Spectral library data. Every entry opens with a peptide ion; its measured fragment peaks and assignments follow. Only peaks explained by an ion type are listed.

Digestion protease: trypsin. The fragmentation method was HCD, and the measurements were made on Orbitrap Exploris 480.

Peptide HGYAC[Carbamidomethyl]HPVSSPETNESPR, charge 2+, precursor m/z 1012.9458
110.071[66](imm H)  195.087[74](b2)  272.171[53](y2)  358.151[87](b3)  359.204[115](y3)  429.187[104](b4)
561.223[48](a5)  589.217[224](b5)  698.278[195](a6)  703.333[68](y6)  708.263[38](b6-18)  726.276[591](b6)
834.370[56](y15^2)  915.907[173](y16^2)  922.397[98](b8)  929.430[188](y8)  944.417[308](y17^2)  991.418[53](b9-18)
1003.940[317](precursor-18^2)  1009.433[45](b9)  1016.462[103](y9)  1078.440[38](b10-18)  1096.462[59](b10)  1103.493[178](y10)
1299.615[1000](y12)  1436.671[212](y13)  1596.696[98](y14)  1667.734[92](y15)
How sure: secure, 99%

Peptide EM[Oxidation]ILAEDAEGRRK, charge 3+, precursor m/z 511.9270
102.055[89](a1)  129.102[1000](y1-18)  130.086[82](y1-17)  147.113[219](y1)  259.074[247](b2-18)  277.084[94](b2)
358.713[102](y6^2)  372.159[113](b3-18)  480.746[121](y8^2)  503.254[187](b4)  516.265[561](y9^2)  572.806[508](y10^2)
629.349[418](y11^2)
How sure: secure, 99%

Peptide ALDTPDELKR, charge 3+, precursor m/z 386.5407
157.133[899](a2)  175.119[290](y1)  185.128[232](b2)  189.087[278](int. DT-28)  217.081[157](int. DT)  379.213[1000](y6^2)
429.736[209](y7^2)  478.245[168](y8-18^2)  487.250[175](y8^2)  613.282[115](b6)  757.419[573](y6)
How sure: probable, 90%

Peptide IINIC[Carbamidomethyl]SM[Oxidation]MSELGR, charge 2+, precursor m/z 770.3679
102.055[85](imm E)  175.119[82](y1)  199.180[712](a2)  200.139[410](int. IN-28)  227.175[413](b2)  228.134[288](int. IN)
232.141[126](y2)  341.218[732](b3)  345.223[99](y3)  426.309[104](a4)  454.302[113](b4)  543.722[121](y9^2)
561.300[151](y5)  692.343[84](y6)  839.370[138](y7)  862.412[193](y8-64)  926.405[452](y8)  1022.438[421](y9-64)
1086.438[1000](y9)  1135.521[138](y10-64)  1199.523[317](y10)  1249.566[257](y11-64)  1313.562[503](y11)
How sure: probable, 85%
Next best: IINIC[Carbamidomethyl]SMM[Oxidation]SELGR	outside chance, 10%